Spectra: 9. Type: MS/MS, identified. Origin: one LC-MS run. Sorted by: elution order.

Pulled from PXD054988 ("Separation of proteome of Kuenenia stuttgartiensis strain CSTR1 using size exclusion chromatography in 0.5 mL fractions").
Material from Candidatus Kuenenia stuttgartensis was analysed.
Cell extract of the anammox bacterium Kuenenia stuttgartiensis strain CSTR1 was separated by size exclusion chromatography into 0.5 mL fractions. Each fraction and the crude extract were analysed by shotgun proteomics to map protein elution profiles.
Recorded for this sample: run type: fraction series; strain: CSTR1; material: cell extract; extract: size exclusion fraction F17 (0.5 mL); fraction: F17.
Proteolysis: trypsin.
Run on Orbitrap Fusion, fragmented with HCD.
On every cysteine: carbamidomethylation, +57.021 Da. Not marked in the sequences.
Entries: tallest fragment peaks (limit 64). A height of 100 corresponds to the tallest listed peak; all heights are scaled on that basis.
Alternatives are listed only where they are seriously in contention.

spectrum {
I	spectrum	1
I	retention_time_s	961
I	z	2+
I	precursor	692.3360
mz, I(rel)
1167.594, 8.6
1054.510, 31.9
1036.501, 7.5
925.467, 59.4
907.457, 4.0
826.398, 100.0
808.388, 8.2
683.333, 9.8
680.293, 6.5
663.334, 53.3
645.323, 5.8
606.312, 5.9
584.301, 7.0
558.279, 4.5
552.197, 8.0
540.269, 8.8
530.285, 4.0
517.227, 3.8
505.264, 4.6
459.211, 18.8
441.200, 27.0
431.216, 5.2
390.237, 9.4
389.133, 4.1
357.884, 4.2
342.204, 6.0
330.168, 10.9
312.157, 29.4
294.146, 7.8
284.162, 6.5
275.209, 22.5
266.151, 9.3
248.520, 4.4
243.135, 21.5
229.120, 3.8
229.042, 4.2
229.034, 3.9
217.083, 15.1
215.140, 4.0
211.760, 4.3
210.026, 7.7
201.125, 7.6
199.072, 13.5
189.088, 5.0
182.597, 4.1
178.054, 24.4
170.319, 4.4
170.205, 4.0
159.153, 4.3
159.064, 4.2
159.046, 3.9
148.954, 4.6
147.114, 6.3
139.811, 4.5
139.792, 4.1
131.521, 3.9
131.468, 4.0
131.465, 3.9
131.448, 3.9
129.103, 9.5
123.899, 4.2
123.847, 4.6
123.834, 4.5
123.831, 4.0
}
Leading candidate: ESLEVYGTDDKK
Estimated probability: 0.99
Fragment matches: 129.103: y1-18; 147.114: y1; 189.088: a2; 199.072: b2-18; 201.125: SL internal; 215.140: LE-28 internal; 217.083: b2; 229.120: EV internal; 243.135: LE internal; 275.209: y2; 312.157: b3-18; 330.168: b3; 342.204: LEV internal; 389.133: GTDD internal; 390.237: y3; 431.216: a4; 441.200: b4-18; 459.211: b4; 505.264: y4; 530.285: a5; 540.269: b5-18; 558.279: b5; 584.301: y10^2; 606.312: y5; 645.323: y6-18; 663.334: y6; 683.333: prec-18^2; 808.388: y7-18; 826.398: y7; 907.457: y8-18; 925.467: y8; 1036.501: y9-18; 1054.510: y9; 1167.594: y10

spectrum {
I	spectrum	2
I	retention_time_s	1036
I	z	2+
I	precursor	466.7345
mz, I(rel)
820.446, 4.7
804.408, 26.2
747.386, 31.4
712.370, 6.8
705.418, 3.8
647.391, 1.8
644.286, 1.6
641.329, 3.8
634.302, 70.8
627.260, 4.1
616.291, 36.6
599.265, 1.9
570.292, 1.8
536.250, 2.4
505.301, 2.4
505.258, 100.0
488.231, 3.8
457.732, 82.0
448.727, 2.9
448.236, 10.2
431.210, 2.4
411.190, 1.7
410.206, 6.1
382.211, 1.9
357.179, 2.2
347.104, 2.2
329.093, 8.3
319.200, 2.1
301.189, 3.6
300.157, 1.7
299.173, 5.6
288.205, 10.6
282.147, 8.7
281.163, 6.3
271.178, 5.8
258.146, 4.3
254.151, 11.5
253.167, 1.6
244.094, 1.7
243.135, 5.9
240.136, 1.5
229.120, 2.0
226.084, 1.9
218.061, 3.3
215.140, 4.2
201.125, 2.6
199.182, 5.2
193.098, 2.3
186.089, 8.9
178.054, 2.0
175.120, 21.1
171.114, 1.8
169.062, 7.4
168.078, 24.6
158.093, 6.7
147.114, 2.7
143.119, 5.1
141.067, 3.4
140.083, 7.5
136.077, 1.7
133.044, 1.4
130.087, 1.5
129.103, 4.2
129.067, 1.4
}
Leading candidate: QGLEGCLR
Estimated probability: 0.99
Fragment matches: 133.044: C(cam) immonium; 143.119: GL-28 internal; 158.093: a2; 168.078: b2-18; 169.062: b2-17; 171.114: GL internal; 175.120: y1; 186.089: b2; 215.140: LE-28 internal; 218.061: GC internal; 243.135: LE internal; 271.178: a3; 281.163: b3-18; 282.147: b3-17; 288.205: y2; 299.173: b3; 300.157: GLE internal; 329.093: EGC-18 internal; 347.104: EGC internal; 357.179: GLEG internal; 410.206: b4-18; 411.190: b4-17; 431.210: y3-17; 448.236: y3; 457.732: prec-18^2; 488.231: y4-17; 505.258: y4; 616.291: y5-18; 627.260: b6-18; 634.302: y5; 747.386: y6; 804.408: y7

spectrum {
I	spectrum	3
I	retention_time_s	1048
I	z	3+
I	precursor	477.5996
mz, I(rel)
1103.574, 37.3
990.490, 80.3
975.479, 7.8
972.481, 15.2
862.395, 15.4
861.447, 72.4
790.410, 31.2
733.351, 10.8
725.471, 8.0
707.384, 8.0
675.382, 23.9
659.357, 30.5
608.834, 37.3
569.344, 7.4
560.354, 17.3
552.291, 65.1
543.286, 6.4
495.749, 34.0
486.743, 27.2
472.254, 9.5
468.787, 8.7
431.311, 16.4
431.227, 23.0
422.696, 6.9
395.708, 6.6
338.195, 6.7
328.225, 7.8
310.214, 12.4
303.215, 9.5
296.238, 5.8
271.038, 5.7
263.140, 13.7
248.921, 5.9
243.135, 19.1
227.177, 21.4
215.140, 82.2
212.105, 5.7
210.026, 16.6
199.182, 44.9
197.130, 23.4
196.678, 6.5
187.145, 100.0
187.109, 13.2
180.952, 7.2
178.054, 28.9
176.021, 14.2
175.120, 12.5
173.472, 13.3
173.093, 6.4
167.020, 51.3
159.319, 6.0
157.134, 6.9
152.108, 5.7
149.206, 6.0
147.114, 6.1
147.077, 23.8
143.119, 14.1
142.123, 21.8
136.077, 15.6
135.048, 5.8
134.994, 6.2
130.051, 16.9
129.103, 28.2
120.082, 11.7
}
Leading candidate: ITLLEADDEKRK
Estimated probability: 0.99
Fragment matches: 129.103: y1-18; 147.114: y1; 187.145: a2; 197.130: b2-18; 199.182: LL-28 internal; 215.140: b2; 227.177: LL internal; 243.135: LE internal; 303.215: y2; 310.214: b3-18; 328.225: b3; 338.195: y5^2; 395.708: y6^2; 431.227: y7^2; 431.311: y3; 486.743: y8-18^2; 495.749: y8^2; 543.286: y9-18^2; 552.291: y9^2; 560.354: y4; 608.834: y10^2; 659.357: y11^2; 675.382: y5; 790.410: y6; 861.447: y7; 972.481: y8-18; 990.490: y8; 1103.574: y9

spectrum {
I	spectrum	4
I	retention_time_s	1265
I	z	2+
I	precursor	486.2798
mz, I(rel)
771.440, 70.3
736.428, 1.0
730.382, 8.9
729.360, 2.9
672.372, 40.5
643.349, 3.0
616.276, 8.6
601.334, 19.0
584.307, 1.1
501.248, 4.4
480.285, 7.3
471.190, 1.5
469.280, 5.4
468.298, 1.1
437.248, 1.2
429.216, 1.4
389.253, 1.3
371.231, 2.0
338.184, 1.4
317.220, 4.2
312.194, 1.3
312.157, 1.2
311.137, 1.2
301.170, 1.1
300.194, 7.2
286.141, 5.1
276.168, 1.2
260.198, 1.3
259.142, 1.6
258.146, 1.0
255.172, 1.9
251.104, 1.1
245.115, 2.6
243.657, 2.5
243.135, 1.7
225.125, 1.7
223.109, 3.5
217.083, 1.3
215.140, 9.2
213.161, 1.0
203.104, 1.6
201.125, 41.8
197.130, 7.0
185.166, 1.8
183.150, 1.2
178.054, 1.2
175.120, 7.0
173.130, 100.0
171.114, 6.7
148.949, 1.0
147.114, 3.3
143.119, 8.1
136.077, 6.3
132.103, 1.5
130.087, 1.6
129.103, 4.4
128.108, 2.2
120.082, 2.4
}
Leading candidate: SIVADPLTR
Estimated probability: 0.99
Fragment matches: 143.119: VA-28 internal; 171.114: VA internal; 173.130: a2; 175.120: y1; 185.166: IV-28 internal; 197.130: LT-18 internal; 201.125: b2; 213.161: IV internal; 215.140: LT internal; 243.657: y4^2; 259.142: y2-17; 276.168: y2; 286.141: VAD internal; 300.194: b3; 301.170: y5^2; 312.194: PLT internal; 371.231: b4; 389.253: y3; 468.298: y4-18; 469.280: y4-17; 584.307: y5-17; 601.334: y5; 672.372: y6; 771.440: y7

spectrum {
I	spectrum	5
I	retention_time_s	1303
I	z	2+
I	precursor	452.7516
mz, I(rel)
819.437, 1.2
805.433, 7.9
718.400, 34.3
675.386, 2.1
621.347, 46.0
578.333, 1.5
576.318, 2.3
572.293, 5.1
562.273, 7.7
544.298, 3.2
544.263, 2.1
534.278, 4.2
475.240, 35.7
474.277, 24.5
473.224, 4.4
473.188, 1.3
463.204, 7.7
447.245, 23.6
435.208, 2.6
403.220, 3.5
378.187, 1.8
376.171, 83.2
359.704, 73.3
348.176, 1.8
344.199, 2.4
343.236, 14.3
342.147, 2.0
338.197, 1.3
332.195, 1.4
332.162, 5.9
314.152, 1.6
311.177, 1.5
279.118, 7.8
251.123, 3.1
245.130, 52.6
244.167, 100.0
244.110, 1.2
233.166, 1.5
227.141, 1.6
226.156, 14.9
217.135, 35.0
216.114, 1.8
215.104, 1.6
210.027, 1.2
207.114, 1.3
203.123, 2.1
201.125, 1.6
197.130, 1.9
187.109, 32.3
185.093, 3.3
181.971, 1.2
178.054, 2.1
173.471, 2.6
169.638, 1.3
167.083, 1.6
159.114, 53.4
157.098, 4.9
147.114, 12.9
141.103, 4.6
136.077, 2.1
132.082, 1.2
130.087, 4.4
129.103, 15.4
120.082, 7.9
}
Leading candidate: VSPFMVPK
Estimated probability: 0.99
Fragment matches: 120.082: F immonium; 129.103: y1-18; 130.087: y1-17; 147.114: y1; 157.098: SP-28 internal; 159.114: a2; 167.083: SP-18 internal; 185.093: SP internal; 187.109: b2; 197.130: VP internal; 217.135: PF-28 internal; 226.156: y2-18; 227.141: y2-17; 244.167: y2; 245.130: PF internal; 251.123: FM-28 internal; 279.118: FM internal; 311.177: y5^2; 314.152: SPF-18 internal; 332.162: SPF internal; 343.236: y3; 359.704: y6^2; 376.171: PFM internal; 378.187: FMV internal; 403.220: y7^2; 463.204: SPFM internal; 474.277: y4; 475.240: PFMV internal; 534.278: a5; 544.263: b5-18; 562.273: b5; 572.293: PFMVP internal; 621.347: y5; 718.400: y6; 805.433: y7

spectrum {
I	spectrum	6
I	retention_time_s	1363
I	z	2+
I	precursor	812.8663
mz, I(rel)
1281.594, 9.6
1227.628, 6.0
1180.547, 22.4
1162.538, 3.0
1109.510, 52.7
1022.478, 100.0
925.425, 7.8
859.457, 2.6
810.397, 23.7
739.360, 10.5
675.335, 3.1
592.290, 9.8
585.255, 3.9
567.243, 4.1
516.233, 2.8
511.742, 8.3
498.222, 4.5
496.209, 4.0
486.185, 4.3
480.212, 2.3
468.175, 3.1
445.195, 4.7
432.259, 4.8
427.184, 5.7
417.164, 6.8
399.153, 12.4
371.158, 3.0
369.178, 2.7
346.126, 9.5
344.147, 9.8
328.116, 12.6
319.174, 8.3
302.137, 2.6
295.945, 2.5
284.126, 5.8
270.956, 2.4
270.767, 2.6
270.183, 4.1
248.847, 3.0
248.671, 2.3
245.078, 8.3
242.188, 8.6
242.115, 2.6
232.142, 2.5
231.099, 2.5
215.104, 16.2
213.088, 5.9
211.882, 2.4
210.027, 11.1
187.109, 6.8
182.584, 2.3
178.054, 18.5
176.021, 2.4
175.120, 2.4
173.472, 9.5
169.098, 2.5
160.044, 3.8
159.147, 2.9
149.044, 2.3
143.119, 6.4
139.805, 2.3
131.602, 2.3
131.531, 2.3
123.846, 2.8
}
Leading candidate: VDETASPDAFCISGR
Estimated probability: 0.99
Fragment matches: 175.120: y1; 187.109: a2; 213.088: PD internal; 215.104: b2; 231.099: ET internal; 232.142: y2; 245.078: DE internal; 284.126: PDA internal; 302.137: ETA internal; 319.174: y3; 328.116: DET-18 internal; 344.147: b3; 346.126: DET internal; 371.158: ASPD internal; 417.164: DETA internal; 427.184: b4-18; 432.259: y4; 445.195: b4; 498.222: b5-18; 511.742: y9^2; 516.233: b5; 585.255: b6-18; 592.290: y5; 739.360: y6; 810.397: y7; 925.425: y8; 1022.478: y9; 1109.510: y10; 1162.538: y11-18; 1180.547: y11; 1281.594: y12

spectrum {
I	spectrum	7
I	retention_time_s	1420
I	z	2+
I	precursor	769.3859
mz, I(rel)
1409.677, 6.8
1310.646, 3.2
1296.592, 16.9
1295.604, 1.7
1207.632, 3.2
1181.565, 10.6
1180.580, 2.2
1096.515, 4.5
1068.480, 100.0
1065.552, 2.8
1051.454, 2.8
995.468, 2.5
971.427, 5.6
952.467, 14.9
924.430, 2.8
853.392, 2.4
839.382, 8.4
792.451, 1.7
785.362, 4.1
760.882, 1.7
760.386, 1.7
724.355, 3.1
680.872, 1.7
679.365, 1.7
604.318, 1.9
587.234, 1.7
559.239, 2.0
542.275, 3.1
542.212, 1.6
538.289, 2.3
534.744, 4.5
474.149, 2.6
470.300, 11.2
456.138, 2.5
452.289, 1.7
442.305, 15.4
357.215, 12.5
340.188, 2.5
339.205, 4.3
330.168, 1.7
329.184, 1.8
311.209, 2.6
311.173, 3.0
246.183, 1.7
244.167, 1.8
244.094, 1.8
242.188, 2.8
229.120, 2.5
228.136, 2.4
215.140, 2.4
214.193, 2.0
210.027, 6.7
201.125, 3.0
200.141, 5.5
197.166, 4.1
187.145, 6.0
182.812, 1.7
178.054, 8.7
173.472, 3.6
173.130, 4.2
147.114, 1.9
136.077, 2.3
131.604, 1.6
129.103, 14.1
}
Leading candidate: KLDIPGENEFYGR
Estimated probability: 0.99
Fragment matches: 136.077: Y immonium; 201.125: LD-28 internal; 214.193: a2; 229.120: LD internal; 242.188: b2; 244.094: EN internal; 339.205: b3-18; 340.188: b3-17; 357.215: b3; 442.305: a4; 452.289: b4-18; 470.300: b4; 534.744: y9^2; 542.275: y4; 760.386: prec-18^2; 760.882: prec-17^2; 785.362: y6; 971.427: y8; 1051.454: y9-17; 1068.480: y9; 1181.565: y10; 1296.592: y11; 1409.677: y12

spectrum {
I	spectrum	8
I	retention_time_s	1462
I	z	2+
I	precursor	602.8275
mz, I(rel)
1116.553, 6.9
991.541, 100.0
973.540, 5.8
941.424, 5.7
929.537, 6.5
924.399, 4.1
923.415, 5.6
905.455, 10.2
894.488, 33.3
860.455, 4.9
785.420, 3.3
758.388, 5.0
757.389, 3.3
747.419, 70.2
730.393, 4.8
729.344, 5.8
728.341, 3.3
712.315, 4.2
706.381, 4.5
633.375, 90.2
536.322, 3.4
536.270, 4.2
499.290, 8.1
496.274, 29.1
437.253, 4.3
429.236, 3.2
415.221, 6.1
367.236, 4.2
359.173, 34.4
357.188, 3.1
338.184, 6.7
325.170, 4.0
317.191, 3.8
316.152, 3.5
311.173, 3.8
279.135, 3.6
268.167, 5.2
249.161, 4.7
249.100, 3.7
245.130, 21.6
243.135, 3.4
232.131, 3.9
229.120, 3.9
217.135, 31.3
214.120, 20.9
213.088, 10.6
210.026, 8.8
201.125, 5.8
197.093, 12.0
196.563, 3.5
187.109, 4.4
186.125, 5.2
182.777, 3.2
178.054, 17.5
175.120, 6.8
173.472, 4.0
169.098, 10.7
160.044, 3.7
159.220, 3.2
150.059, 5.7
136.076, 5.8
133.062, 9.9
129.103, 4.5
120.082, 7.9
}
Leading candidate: VNPFNPVVYR
Estimated probability: 0.99
Fragment matches: 120.082: F immonium; 136.076: Y immonium; 175.120: y1; 186.125: a2; 197.093: b2-17; 214.120: b2; 217.135: PF-28 internal; 245.130: PF internal; 311.173: b3; 317.191: y5^2; 338.184: y2; 359.173: NPF internal; 437.253: y3; 496.274: y8^2; 536.322: y4; 633.375: y5; 730.393: y6-17; 747.419: y6; 894.488: y7; 991.541: y8

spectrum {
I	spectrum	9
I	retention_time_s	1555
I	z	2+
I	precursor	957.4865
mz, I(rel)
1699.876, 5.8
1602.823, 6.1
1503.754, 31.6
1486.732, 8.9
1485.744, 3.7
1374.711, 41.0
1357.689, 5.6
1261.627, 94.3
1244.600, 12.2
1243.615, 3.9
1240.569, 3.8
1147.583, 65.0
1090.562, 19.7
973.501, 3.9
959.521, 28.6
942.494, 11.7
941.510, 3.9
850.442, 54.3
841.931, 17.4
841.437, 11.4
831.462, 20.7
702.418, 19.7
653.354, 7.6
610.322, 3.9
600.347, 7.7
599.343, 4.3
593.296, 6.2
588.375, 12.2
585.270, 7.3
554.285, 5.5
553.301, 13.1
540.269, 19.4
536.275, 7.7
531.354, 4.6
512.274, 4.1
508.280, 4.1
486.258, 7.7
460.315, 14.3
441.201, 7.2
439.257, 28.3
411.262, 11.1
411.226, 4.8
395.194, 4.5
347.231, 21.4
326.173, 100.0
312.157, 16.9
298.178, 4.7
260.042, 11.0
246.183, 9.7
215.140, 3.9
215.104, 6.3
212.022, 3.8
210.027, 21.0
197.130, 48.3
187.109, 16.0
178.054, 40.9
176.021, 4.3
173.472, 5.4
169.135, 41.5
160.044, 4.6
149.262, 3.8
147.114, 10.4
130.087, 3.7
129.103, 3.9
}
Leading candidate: DVPVEINGMQENGALTVK
Estimated probability: 0.99
Fragment matches: 129.103: y1-18; 130.087: y1-17; 147.114: y1; 169.135: VP-28 internal; 187.109: a2; 197.130: VP internal; 215.104: b2; 215.140: LT internal; 246.183: y2; 312.157: b3; 326.173: PVE internal; 347.231: y3; 411.226: b4; 439.257: PVEI internal; 460.315: y4; 512.274: a5; 531.354: y5; 540.269: b5; 553.301: PVEIN internal; 588.375: y6; 610.322: PVEING internal; 653.354: b6; 702.418: y7; 831.462: y8; 841.437: y16-18^2; 841.931: y16-17^2; 850.442: y16^2; 941.510: y9-18; 942.494: y9-17; 959.521: y9; 1090.562: y10; 1147.583: y11; 1243.615: y12-18; 1244.600: y12-17; 1261.627: y12; 1357.689: y13-17; 1374.711: y13; 1485.744: y14-18; 1486.732: y14-17; 1503.754: y14; 1602.823: y15; 1699.876: y16